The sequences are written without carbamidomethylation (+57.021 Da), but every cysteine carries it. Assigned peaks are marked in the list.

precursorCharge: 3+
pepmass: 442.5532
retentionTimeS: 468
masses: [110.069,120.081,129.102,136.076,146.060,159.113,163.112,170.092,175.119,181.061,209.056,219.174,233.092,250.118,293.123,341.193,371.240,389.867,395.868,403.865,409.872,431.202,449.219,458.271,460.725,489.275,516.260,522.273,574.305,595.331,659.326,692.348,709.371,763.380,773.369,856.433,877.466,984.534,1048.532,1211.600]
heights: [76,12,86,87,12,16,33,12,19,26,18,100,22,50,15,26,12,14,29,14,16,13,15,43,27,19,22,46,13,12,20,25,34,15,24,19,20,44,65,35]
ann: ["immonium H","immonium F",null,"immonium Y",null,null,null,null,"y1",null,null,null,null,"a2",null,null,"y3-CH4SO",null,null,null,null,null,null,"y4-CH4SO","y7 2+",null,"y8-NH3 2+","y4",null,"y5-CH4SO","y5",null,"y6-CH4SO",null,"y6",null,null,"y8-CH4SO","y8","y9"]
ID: NYKFNHSM(+15.99)IR (confidence 0.99)
Modified residues: oxidation on M8; Chemical formula: C58H88N18O16S; Theoretical neutral mass: 1324.6346 Da; Cleavages seen: 7 of 9; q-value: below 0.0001; From protein: Lactoylglutathione lyase (SMACR_03451, A0A8S8ZWS3); Position in protein: 46-55; Taxon: Sordaria macrospora; Neutral mass: 1324.638 Da; Stretches of unproven order: S7-I9

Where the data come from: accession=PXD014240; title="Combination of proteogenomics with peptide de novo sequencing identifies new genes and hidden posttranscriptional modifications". Sample source (organism): Sordaria macrospora. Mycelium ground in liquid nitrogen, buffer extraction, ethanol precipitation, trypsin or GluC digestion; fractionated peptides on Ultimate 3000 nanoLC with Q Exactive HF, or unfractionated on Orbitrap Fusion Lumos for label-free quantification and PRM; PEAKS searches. The sample: strain: R19027 (wild type); genotype: wild type; genome: PRJNA391581; material: mycelium; time: 7 days; medium: BMM liquid medium; method: trypsin digestion, pH 8. The digesting enzyme was trypsin.